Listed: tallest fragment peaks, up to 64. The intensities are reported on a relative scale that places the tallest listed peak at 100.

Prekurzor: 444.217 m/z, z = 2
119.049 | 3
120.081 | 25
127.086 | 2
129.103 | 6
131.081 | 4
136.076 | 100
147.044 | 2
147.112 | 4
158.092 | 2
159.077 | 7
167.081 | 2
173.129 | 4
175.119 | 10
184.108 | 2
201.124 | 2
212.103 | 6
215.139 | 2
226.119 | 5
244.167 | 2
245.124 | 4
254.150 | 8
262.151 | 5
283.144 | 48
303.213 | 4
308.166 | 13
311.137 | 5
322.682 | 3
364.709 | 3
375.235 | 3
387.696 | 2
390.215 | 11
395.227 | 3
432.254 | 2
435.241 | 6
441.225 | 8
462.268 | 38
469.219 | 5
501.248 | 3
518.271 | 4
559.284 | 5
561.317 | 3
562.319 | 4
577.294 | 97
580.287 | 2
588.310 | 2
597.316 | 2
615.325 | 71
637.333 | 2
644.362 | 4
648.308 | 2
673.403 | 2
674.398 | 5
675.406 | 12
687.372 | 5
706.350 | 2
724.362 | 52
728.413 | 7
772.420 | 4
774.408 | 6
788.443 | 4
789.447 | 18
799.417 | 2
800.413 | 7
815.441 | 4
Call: YFDSLSR
Certainty: almost certain
PTMs: none | Elemental formula: C40H58N10O13 | Theoretical neutral mass: 886.4185 Da | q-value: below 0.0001 | Protein match: Rad50/SbcC-type AAA domain-containing protein (Amuc_0328, B2UMW2) | Protein positions: 231-237 | Residues whose order the peaks leave open: none
Matched peaks: [(136.076, "imm(Y)"), (577.294, "y5"), (724.362, "y6"), (283.144, "a2"), (462.268, "y4"), (120.081, "imm(F)"), (175.119, "y1"), (559.284, "y5-18"), (262.151, "y2"), (311.137, "b2"), (245.124, "y2-17"), (173.129, "internal SL-28"), (375.235, "y3"), (706.350, "y6-18"), (158.092, "y1-17"), (201.124, "internal SL")]
Probable second peptide in the scan: ASIPQGWK [z=2] - y1 147.112, b2 159.077, y3 390.215, y4 518.271, y5 615.325, y6 728.413, y7 815.441

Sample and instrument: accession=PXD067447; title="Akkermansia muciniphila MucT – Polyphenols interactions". Species: Akkermansia muciniphila ATCC BAA-835. Sample details: strain: MucT (ATCC BAA-835); material: cells; medium: basal medium; treatment: vehicle control; time: 12 h. Protein cleavage by trypsin. The fragmentation method was HCD, and the measurements were made on Orbitrap Exploris 480.